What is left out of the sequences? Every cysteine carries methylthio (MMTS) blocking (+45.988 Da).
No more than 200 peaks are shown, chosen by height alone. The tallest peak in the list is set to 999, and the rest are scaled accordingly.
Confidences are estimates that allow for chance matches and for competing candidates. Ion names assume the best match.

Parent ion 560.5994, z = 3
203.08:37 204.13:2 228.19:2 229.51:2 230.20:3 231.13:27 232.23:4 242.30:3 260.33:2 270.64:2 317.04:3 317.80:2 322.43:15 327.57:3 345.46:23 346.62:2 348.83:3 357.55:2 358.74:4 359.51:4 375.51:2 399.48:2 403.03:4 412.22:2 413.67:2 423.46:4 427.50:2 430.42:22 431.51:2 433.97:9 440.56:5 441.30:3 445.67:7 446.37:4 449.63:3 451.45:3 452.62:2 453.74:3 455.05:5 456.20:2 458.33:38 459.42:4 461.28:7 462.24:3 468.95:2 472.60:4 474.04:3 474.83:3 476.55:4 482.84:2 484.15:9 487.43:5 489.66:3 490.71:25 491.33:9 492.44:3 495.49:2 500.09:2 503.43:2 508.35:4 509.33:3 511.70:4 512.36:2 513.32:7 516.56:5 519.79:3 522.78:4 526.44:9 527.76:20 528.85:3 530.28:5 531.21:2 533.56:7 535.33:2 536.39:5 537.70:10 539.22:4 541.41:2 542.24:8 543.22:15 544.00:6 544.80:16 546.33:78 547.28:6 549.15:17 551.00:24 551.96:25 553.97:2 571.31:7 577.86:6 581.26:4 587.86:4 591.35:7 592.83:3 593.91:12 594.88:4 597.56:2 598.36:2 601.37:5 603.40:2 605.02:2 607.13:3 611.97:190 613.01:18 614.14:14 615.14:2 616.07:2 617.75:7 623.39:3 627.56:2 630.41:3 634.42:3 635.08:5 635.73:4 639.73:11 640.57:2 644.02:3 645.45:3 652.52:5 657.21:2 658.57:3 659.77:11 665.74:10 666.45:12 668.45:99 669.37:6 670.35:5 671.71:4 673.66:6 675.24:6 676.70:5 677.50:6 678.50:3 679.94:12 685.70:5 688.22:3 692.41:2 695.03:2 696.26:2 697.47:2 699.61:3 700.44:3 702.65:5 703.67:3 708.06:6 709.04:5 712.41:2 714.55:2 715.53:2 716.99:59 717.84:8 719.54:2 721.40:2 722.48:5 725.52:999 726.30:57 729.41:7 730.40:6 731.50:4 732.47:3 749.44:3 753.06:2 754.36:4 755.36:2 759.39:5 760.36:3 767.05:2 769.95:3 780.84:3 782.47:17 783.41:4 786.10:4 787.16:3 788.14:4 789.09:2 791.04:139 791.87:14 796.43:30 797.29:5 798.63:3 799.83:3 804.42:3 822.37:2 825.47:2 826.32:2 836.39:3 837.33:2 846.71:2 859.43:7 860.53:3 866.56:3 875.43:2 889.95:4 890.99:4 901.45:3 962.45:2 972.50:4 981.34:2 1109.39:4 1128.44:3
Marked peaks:
490.71 → y7^2+
611.97 → y9^2+ +IE
668.45 → y10^2+ +L
725.52 → y11^2+ +N
791.04 → y12^2+ +M
527.76 → y12^3+
231.13 → b2 +VM
345.46 → b3 +N
458.33 → b4 +L
546.33 → y8-18^2+
796.43 → b7-18
203.08 → a2
430.42 → a4
459.42 → b4 isotope
797.29 → b7-18 isotope
Suggested sequence: VMNLIENHDYEFR, 0.99
Modifications: none; Share of listed intensity explained: 64%; Bond coverage: 5 of 12; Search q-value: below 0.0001; Precursor neutral mass: 1678.776 Da; Stretches of unproven order: I5-E6, N7-R13

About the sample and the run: Species: Bemisia tabaci. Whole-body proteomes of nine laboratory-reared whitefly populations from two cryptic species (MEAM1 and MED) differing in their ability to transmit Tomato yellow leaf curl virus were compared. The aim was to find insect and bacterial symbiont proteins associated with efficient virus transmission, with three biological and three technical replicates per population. Conditions of this sample: material: whole adult insects; medium: cotton seedlings. The digestion used trypsin. MS/MS acquired on LTQ Orbitrap Velos. Fragment tolerance: 0.5 m/z.